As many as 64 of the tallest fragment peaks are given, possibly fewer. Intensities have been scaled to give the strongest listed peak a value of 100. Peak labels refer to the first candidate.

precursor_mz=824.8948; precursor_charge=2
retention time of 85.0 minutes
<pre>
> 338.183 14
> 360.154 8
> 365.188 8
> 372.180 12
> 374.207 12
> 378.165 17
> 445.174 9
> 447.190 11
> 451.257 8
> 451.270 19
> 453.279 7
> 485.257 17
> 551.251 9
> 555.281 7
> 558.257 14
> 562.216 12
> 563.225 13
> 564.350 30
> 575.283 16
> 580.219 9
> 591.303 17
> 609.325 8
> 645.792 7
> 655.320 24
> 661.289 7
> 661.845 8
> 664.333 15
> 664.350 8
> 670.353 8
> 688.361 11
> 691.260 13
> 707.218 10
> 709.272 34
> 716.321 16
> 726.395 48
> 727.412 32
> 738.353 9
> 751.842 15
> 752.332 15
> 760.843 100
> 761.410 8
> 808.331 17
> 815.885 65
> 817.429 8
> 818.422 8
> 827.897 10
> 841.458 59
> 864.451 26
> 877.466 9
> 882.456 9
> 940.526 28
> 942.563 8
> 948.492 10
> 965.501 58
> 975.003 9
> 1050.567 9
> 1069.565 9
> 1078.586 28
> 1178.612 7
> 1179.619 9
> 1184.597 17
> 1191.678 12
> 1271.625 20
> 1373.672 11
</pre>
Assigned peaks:
ion	m/z
y2 +YR	338.183
y3 +I	451.270
y4 +L	564.350
y5 +Y	727.412
y6 +N	841.458
y7 +V	940.526
y8 +E	1069.565
y9 +D	1184.597
y10 +S	1271.625
b3 +(+42.01)-SFT	378.165
b5 +SD	580.219
b6 +E	709.272
b7 +V	808.331
b3-H2O	360.154
b4-H2O	447.190
b5-H2O	562.216
b6-H2O	691.260
p-H2O++	815.885
Possible peptides:
#1 (+42.01)-SFTSDEVNYLIYR: 0.99
Molecular formula: C75H109N17O25 | Explained intensity: 37%

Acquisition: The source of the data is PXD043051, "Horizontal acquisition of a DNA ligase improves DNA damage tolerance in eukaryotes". Species: Adineta vaga. The sample: material: whole animal soluble protein extract. The proteins had been digested by trypsin. Run on timsTOF Pro.